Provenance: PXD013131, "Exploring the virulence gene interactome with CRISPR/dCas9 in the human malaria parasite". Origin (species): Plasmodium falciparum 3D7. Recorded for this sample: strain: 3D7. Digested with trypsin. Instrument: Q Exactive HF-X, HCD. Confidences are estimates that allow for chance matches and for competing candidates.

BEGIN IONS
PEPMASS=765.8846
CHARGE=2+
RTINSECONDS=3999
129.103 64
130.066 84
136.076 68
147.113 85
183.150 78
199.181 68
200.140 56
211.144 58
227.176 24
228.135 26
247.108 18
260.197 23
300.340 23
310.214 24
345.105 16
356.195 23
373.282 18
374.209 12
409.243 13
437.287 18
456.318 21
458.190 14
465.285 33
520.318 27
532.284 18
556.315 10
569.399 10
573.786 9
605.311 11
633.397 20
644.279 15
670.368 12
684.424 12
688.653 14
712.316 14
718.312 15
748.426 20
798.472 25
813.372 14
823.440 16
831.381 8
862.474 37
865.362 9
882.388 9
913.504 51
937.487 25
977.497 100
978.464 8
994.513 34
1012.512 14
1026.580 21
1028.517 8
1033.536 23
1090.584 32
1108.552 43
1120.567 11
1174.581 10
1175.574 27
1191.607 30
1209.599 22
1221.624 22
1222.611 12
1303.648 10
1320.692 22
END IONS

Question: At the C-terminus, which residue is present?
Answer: K, that is, lysine.

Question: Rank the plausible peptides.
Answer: NLQYDNINFYVK
Assignment confidence: 99%

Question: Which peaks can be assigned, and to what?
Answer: 129.103 y1-H2O; 136.076 immonium Y; 147.113 y1; 200.140 a2; 228.135 b2; 356.195 b3; 409.243 y3; 556.315 y4; 670.368 y5; 994.513 y8-H2O; 1012.512 y8; 1175.574 y9; 1303.648 y10